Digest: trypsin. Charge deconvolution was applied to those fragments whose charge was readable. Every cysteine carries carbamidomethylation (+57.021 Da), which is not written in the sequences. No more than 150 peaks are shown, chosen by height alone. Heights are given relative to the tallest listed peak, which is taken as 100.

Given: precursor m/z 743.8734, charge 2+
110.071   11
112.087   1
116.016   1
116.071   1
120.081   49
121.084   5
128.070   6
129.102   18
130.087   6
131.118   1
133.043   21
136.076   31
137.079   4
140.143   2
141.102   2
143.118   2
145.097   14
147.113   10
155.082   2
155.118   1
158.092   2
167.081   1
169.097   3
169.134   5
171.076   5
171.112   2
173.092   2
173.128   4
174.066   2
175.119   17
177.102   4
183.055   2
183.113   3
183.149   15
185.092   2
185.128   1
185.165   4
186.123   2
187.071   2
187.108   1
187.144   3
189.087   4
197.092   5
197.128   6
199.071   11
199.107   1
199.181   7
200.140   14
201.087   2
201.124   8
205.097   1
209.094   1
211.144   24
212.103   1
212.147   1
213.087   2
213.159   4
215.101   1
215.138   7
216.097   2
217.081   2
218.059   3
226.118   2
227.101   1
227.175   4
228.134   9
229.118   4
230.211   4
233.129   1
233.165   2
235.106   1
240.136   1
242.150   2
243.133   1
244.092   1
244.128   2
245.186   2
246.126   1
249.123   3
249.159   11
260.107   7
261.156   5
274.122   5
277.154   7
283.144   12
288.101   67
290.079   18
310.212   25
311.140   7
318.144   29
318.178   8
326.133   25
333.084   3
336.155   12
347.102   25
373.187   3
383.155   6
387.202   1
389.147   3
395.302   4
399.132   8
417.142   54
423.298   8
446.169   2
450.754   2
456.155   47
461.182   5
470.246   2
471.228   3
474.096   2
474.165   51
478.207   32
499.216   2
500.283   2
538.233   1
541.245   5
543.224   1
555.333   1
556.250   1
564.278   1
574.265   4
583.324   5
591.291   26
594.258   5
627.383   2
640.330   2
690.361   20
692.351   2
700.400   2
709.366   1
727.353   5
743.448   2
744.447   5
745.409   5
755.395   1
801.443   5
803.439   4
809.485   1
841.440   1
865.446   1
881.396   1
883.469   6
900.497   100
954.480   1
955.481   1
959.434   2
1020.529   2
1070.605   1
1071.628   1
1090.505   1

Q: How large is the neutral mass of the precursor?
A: 1485.732 Da, calculated as (m/z − 1.00728) × 2.

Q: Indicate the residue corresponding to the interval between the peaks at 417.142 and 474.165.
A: For a gap of 57.023, the match is glycine (G), with residue mass 57.021.

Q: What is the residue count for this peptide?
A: It contains 13 residues.

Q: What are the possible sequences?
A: (fo)-VCEGIPIVLCGNK (0.90)

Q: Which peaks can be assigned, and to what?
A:
900.50 y8
288.10 b2
417.14 b3
474.17 b4
456.16 b4-H2O
478.21 y4
591.29 y5
347.10 int CEG
310.21 int PIV
211.14 int IP
133.04 C(cam) immonium
690.36 y6
290.08 int CE
129.10 y1-H2O
183.15 int IP-CO
147.11 y1
399.13 b3-H2O
423.30 int IPIV
318.18 y3
260.11 a2
883.47 y8-NH3
128.07 b1
130.09 y1-NH3
274.12 int LC
583.32 int PIVLC
261.16 y2
461.18 y4-NH3
803.44 y7
213.16 int IV
185.17 int IV-CO
574.27 y5-NH3
373.19 int VLC
389.15 a3
218.06 int CG
244.13 y2-NH3
187.07 int EG
171.11 int GI
446.17 a4
143.12 int GI-CO
450.75 y8++
212.15 int IP isotope
1070.61 y10
246.13 int LC-CO

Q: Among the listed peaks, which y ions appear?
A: y1, y2, y3, y4, y5, y6, y7, y8 and y10.

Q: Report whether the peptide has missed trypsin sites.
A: None.